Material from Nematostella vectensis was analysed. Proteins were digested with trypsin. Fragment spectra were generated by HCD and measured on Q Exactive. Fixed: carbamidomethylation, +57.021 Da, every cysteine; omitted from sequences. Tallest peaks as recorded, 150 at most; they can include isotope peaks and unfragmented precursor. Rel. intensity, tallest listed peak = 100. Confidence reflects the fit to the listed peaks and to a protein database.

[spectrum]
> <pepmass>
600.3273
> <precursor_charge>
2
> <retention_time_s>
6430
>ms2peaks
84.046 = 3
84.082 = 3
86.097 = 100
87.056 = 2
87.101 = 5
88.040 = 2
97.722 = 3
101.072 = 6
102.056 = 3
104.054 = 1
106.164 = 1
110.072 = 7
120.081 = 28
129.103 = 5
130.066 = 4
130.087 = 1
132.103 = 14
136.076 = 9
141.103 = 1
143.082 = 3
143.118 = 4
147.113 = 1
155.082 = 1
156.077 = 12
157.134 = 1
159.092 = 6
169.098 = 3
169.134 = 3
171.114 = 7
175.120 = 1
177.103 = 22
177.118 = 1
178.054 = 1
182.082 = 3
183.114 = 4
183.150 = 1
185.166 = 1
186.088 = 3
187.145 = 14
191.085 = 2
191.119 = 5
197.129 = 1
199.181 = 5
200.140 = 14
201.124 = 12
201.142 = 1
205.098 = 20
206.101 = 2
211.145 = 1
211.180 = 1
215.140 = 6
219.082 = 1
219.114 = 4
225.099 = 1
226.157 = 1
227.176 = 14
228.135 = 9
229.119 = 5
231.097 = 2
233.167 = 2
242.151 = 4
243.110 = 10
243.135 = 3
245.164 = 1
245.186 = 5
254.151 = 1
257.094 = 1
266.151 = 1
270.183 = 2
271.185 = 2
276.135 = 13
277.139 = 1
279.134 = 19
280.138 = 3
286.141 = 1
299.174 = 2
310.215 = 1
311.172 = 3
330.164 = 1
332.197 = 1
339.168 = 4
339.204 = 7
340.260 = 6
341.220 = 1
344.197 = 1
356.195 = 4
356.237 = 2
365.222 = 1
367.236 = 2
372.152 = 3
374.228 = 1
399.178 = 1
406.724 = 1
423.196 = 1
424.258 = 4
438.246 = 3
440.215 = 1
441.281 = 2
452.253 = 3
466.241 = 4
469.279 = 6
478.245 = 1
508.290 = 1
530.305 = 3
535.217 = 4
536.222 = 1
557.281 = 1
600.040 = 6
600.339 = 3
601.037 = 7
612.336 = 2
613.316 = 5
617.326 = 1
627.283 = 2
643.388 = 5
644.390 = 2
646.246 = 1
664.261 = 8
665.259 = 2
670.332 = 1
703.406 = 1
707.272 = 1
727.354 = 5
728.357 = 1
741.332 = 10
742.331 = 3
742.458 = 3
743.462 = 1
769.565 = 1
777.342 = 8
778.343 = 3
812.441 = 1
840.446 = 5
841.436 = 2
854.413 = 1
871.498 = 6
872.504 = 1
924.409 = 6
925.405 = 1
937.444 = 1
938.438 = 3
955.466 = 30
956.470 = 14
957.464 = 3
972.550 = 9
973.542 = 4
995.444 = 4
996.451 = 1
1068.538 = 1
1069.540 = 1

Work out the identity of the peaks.
132.103  y1 +L
245.186  y2 +I
215.140  b2 +TI
466.241  b4 +NH
613.316  b5 +F
670.332  b6 +G
727.354  b7 +G
840.446  b8 +I
955.466  b9 +D
1068.538  b10 +I
227.176  y2-H2O
197.129  b2-H2O
311.172  b3-H2O
938.438  b9-NH3
187.145  a2
438.246  a4
812.441  a8
228.135  int(GGI)
286.141  int(GID)
399.178  int(NHF)
86.097  imm. L/I
87.056  imm. N
88.040  imm. D
110.072  imm. H
120.081  imm. F
87.101  imm. L/I isotope
728.357  b7 isotope
956.470  b9 isotope
1069.540  b10 isotope

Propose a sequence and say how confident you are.
TINHFGGIDIL (very strong)